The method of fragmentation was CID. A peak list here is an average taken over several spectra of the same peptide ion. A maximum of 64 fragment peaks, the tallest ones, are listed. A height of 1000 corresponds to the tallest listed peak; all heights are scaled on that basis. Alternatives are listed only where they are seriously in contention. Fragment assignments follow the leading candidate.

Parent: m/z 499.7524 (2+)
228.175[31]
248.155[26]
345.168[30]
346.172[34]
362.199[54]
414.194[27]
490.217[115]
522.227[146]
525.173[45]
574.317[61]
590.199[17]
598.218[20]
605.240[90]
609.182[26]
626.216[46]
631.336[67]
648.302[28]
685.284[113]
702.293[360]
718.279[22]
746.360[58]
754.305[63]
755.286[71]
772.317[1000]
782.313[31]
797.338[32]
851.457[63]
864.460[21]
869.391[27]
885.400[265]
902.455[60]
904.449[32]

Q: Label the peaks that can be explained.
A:
- y2, 248.155
- y3, 362.199
- y4, 522.227
- y5, 685.284
- y6, 772.317
- y7, 885.400
- y3-NH3, 345.168
- y6-H2O, 754.305
- y6-NH3, 755.286
- internal-SYC(cam)N, 525.173

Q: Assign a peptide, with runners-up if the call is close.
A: ILSYC(cam)NTK
Reliability: 99%
Competing matches: n/a

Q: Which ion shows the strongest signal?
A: The m/z 772.317 peak is y6, meaning the last 6 residues (SYCNTK), charge 1+.

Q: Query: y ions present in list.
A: y2, y3, y4, y5, y6 and y7.

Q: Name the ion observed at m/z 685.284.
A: The identity of the m/z 685.284 peak is y5: the last 5 residues (YCNTK), charge 1+.